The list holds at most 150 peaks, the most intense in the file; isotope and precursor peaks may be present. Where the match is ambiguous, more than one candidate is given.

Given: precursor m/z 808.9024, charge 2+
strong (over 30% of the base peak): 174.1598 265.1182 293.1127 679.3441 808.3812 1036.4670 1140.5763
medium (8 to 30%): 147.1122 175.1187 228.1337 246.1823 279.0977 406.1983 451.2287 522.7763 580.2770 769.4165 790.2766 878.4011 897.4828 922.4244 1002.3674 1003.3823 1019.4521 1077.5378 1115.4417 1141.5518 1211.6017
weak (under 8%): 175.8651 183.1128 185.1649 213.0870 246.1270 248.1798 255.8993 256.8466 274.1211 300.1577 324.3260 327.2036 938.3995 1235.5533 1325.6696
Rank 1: YELADQQFNYVVK, 99%
Calculated mass: 1615.7882 Da; Error: +1.3 ppm; Explained intensity: 38%; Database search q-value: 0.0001; Protein: RNA polymerase-associated protein CTR9 (ctr-9, Q03560); Protein positions: 159-171; Protein's organism: Caenorhabditis elegans; Observed mass: 1615.790 Da; Stretches of unproven order: Y1-E2, D5-Q6, F8-V11
Ion assignments:
y1: 147.1122
y2: 246.1823
y6: 769.4165
y7: 897.4828
y9: 1140.5763
y10: 1211.6017
b2: 293.1127
b3: 406.1983
a2: 265.1182
int(LAD): 300.1577

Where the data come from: The biological source of the sample is Caenorhabditis elegans. The sample: material: whole worm lysate, RNA bait pulldown; time: gravid adult; medium: NGM plates with E. coli HB101. Protease used: trypsin. Recorded on Q Exactive. These are deconvoluted peaks, so an ion of higher charge, the precursor included, can appear at its 1+ m/z.